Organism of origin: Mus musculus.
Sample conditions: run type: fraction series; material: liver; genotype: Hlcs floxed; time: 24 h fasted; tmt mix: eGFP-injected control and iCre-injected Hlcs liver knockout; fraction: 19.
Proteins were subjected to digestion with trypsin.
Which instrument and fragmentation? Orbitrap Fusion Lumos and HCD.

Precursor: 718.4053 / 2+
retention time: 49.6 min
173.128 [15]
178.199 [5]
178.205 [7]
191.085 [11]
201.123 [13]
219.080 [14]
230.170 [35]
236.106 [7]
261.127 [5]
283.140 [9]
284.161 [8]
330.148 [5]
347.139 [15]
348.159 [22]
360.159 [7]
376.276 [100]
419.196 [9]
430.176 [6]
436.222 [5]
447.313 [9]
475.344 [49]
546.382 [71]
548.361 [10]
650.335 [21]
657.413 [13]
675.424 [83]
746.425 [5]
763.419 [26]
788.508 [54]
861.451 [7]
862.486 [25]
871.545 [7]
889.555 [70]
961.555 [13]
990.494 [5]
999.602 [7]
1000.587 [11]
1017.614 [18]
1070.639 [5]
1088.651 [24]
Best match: SLM(ox)AQTLEAVK(tmt) - very strong, 99%
Chemical formula: C59[13C]4H111N14[15N]O20S
Monoisotopic mass: 1434.7955 Da
Precursor mass error: +0.4 ppm
Explained intensity: 80%
Backbone bonds with an ion: 9 of 10
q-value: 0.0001
Protein's organism: Mus musculus
Peak labels: y1 (376.276), y4 (675.424), y3 (546.382), y6 (889.555), y5 (788.508), y2 (475.344), intact tag (230.170), y8 (1088.651), b3 (348.159), y7 (1017.614), a2 (173.128), internal M(ox)AQ (347.139), internal M(ox)A (219.080), b2 (201.123), y4-H2O (657.413), internal M(ox)A-CO (191.085), y7-NH3 (1000.587), b4 (419.196), b3-CH4SO (284.161), y6-H2O (871.545), y7-H2O (999.602), b3-H2O (330.148), internal LM(ox) (261.127), y8-H2O (1070.639)